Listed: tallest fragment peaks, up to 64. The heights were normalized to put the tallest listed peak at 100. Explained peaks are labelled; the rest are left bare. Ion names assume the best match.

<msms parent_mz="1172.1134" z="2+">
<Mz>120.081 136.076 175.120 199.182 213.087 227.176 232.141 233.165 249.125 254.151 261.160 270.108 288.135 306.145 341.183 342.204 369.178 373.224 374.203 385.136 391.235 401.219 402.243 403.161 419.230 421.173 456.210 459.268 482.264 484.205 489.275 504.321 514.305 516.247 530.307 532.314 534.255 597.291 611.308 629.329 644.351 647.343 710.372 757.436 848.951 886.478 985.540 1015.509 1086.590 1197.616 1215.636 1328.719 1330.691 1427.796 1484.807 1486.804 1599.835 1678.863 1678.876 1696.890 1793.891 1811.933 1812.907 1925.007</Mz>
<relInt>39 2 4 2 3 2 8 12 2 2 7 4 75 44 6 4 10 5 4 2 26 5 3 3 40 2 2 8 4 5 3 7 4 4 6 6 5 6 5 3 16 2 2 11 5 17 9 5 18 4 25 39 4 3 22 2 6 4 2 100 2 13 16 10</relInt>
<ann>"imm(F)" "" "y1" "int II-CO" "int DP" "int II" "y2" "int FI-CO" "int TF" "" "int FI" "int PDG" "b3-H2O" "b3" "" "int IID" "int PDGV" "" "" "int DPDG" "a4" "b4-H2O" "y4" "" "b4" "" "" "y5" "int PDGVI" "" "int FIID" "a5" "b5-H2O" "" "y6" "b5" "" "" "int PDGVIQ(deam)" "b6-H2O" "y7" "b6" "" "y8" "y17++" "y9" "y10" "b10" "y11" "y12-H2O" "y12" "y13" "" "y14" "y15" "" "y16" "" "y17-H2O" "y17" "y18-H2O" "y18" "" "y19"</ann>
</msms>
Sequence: GTFIIDPDGVIQ(deam)TVEINAGGIGR, probability 99%
Formula: C103H167N27O35; Calculated mass: 2342.2118 Da; Intensity explained: 90%; Bonds covered: 19 of 22; Measured neutral mass: 2342.212 Da; Residues the ladder does not order: G1-F3, G20-I21

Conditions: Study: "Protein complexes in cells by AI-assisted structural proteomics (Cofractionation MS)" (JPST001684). Source species: Bacillus subtilis subsp. subtilis str. 168. Sample conditions: strain: 168. The digesting enzyme was trypsin. The measurements were made on Q Exactive.